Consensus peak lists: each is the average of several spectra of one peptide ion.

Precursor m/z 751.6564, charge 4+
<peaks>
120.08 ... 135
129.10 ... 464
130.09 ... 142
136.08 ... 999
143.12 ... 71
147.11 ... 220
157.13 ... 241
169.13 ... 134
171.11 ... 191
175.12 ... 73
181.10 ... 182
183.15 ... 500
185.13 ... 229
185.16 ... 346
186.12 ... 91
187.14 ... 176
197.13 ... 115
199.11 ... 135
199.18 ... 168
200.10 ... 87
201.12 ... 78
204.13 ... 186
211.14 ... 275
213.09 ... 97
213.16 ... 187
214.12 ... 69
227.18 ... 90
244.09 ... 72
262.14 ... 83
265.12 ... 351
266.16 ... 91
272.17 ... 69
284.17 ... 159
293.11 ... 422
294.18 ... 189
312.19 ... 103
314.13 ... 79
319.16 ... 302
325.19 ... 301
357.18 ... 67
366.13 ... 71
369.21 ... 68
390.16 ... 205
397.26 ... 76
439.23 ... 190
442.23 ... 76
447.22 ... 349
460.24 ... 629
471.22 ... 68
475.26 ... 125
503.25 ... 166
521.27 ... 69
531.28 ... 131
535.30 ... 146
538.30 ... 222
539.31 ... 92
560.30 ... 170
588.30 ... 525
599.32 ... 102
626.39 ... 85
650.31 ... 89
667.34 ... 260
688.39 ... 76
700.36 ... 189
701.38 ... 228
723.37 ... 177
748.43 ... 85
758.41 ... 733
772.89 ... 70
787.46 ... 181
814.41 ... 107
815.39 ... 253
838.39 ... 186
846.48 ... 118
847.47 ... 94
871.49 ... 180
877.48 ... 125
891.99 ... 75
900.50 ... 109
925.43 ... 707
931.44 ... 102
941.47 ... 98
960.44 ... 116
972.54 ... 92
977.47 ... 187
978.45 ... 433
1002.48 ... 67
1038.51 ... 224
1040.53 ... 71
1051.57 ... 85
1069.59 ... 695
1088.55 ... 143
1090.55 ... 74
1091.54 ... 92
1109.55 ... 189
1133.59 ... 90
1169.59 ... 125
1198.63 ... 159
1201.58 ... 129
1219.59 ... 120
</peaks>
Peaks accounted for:
* 147.11 = y1 +K
* 284.17 = y2 +H
* 397.26 = y3 +L
* 599.32 = y5 +SD
* 700.36 = y6 +T
* 815.39 = y7 +N[Deamidated]
* 978.45 = y8 +Y
* 1091.54 = y9 +L
* 626.39 = b6
* 846.48 = b8 +GY
* 1133.59 = b11 +TAD
* 900.50 = b17^2+
* 129.10 = y1-H2O
* 130.09 = y1-NH3
* 266.16 = y2-H2O
* 960.44 = y8-H2O
* 169.13 = b3-H2O^2+
* 891.99 = b17-NH3^2+
* 294.18 = int. PLT-H2O
* 312.19 = int. PLT
* 136.08 = imm(Y)
* 847.47 = b8 13C
Candidates, best first:
1. KLLAEAGYTADKPLTINLLYN[Deamidated]TSDLHK | fairly high
Cleavages seen: 12 of 26 | Order taken from the database: K1-A6, G7-Y8, T9-D11, K12-N17, S23-D24

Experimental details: The sample originates from Escherichia coli. The technique used to fragment the peptides was HCD.